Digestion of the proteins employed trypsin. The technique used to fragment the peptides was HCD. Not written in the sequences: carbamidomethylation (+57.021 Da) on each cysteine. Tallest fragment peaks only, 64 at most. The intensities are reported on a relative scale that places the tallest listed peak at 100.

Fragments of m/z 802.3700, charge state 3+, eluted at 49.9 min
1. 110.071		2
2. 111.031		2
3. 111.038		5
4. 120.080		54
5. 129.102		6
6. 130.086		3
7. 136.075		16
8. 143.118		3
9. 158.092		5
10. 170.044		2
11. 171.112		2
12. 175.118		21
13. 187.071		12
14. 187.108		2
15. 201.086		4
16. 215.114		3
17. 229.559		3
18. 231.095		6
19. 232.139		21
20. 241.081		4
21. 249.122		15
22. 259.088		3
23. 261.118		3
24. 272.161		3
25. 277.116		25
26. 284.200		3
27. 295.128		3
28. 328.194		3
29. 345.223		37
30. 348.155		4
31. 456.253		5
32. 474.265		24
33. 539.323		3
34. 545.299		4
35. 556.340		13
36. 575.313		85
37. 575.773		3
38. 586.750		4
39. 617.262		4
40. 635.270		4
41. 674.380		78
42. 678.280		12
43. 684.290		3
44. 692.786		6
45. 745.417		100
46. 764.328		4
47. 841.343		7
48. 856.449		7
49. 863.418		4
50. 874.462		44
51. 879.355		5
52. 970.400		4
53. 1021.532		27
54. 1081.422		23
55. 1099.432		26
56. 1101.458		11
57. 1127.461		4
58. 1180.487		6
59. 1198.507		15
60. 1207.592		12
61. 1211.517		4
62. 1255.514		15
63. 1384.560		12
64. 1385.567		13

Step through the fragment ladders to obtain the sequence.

For the precursor at m/z 802.3700 in charge state 3+, the neutral mass is 2404.088 Da.

From the C-terminus, the y series, with water plus one proton (19.018) as its origin:
y1 175.118: +156.100 = R
y2 232.139: +57.021 = G
y3 345.223: +113.084 = L/I
y4 474.265: +129.042 = E
y5 575.313: +101.048 = T
y6 674.380: +99.067 = V
y7 745.417: +71.037 = A
y8 874.462: +129.045 = perhaps E
y9 1021.532: +147.070 = F
y? 1207.592: +186.060 = a gap (could be W, or A + D, or E + G, in either order)
From the last y ion to the intact peptide (MH+): 1197.50 = an unassigned stretch

b ions: N-terminus first, starting mass one proton (1.007):
b2 259.088: +258.081 = perhaps E + E
b? 635.270: +376.182 = an unassigned stretch
b? 1099.432: +464.162 = an unassigned stretch
b? 1198.507: +99.075 = V
b? 1255.514: +57.007 = G
b? 1384.560: +129.046 = E

So far the sequence reads <258.081><376.182><464.162>VGEF<129.045>AVTELGR, with masses in place of the unread parts. Each L may be isoleucine.

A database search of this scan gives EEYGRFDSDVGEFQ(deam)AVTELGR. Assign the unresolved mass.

258.081: EE, 258.085 by calculation
376.182: YGR, 376.186 by calculation
464.162: FDSD, 464.154 by calculation
129.045: Q(deam), 129.043 by calculation
The whole peptide comes to 2404.082 Da, against 2404.088 measured.

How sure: highly likely, 90%
Assigned peaks:
175.118 y1+ +R
232.139 y2+ +G
345.223 y3+ +L
474.265 y4+ +E
575.313 y5+ +T
674.380 y6+ +V
745.417 y7+ +A
874.462 y8+ +Q(deam)
1021.532 y9+ +F
1207.592 y11+ +GE
259.088 b2+ +EE
635.270 b5+ +YGR
1099.432 b9+
1198.507 b10+ +V
1255.514 b11+ +G
1384.560 b12+ +E
692.786 b12++
158.092 y1-NH3+
215.114 y2-NH3+
328.194 y3-NH3+
456.253 y4-H2O+
856.449 y8-H2O+
241.081 b2-H2O+
617.262 b5-H2O+
764.328 b6-H2O+
879.355 b7-H2O+
1081.422 b9-H2O+
1180.487 b10-H2O+
231.095 a2+
143.118 internal-AV-CO
171.112 internal-AV
187.071 internal-GE
201.086 internal-Q(deam)A
249.122 internal-EF-CO
272.161 internal-AVT
277.116 internal-EF
348.155 internal-FQ(deam)A
120.080 imm(F)
136.075 imm(Y)
1385.567 b12+ M+1